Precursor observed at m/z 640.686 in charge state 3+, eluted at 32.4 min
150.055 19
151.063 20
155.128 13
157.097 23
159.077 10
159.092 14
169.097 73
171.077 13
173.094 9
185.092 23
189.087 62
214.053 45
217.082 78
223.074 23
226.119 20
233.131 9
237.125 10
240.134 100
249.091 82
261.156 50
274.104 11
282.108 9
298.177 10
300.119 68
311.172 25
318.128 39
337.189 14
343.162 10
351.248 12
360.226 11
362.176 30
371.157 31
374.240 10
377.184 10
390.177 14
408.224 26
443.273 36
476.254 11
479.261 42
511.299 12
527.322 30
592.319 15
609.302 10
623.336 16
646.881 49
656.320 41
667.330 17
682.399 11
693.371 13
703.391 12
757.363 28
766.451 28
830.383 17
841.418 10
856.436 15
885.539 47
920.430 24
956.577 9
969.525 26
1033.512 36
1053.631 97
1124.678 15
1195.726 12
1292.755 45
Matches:
#1 SETAPAAPAAPAPAEK(+8)TPVK(+8) (0.99)
Modified residues: a heavy SILAC label on K16 and a heavy SILAC label on K20
Chemical formula: C72[13C]12H138N18[15N]4O28
Theoretical neutral mass: 1919.0335 Da
Intensity explained: 51%
Cleavages seen: 11 of 19
Stretches of unproven order: S1-E2, P5-A6, P8-A9, P13-T17, P18-V19
Fragment matches:
mz,ion
155.128,y1
351.248,y3
885.539,y8
443.273,y8++
956.577,y9
1053.631,y10
527.322,y10++
1124.678,y11
1292.755,y13
646.881,y13++
682.399,y14++
766.451,y16++
217.082,b2
318.128,b3
300.119,b3-H2O
371.157,b4-H2O
189.087,a2
240.134,int APA
298.177,int TPV
311.172,int APAA
337.189,int PAAP
408.224,int PAAPA
479.261,int PAAPAA

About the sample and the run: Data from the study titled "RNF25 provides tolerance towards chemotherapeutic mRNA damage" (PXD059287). This one is from Homo sapiens. Recorded for this sample: strain: HAP1; material: cells; dose: 5 µM; time: 4 hours; extract: diGly (ubiquitin remnant) peptide enrichment. Proteins were subjected to digestion with trypsin. These are HCD spectra acquired on Q Exactive Plus.